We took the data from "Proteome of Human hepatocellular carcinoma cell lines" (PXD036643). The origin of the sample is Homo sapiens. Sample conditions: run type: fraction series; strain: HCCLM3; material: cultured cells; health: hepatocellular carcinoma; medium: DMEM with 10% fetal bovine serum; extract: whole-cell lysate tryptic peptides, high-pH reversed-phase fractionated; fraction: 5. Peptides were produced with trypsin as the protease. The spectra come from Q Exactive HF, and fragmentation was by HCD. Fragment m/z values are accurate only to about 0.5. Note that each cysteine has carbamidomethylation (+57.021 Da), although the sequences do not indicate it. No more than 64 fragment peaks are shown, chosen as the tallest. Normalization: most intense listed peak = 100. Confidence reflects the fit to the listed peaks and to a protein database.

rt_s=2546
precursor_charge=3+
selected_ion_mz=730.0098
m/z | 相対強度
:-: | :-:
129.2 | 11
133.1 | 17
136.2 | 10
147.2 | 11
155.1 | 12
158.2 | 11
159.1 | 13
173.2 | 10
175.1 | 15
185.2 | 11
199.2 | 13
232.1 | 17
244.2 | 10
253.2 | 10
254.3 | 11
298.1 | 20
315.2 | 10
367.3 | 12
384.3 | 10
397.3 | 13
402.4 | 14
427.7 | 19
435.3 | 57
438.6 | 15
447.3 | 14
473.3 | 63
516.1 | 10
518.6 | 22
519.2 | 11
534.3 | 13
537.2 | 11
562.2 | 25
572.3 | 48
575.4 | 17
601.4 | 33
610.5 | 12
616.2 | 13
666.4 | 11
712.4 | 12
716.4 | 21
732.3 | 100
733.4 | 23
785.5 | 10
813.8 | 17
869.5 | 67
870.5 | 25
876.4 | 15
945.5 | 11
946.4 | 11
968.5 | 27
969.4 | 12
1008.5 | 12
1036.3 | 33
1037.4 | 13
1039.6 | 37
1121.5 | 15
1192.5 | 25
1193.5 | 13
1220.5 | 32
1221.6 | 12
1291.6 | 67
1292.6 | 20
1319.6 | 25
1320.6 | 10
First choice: FREEPGCCIAVHCVAGLGR
Confidence: almost certain
Could also be: none close
Modified residues: only the fixed ones
Elemental formula: C91H146N30O27S3
Error: -2.7 ppm
Explained intensity: 57%
Bonds covered: 13 of 18
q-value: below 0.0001
Protein match: Protein tyrosine phosphatase type IVA 1 (PTP4A1, Q93096)
Protein positions: 92-110
Taxon: Homo sapiens
Peak labels: 173.2 is y3++, 175.1 is y1, 232.1 is y2, 435.3 is y8++, 438.6 is b7++ or y12+++, 473.3 is y5, 534.3 is a4, 562.2 is b4, 572.3 is y6, 575.4 is b9++, 716.4 is b6, 732.3 is y7, 733.4 is y7 isotope, 813.8 is y15++, 869.5 is y8, 870.5 is y8 isotope, 876.4 is b7, 968.5 is y9, 969.4 is y9 isotope, 1036.3 is b8, 1037.4 is b8 isotope, 1039.6 is y10, 1220.5 is b10, 1221.6 is b10 isotope, 1319.6 is b11, 1320.6 is b11 isotope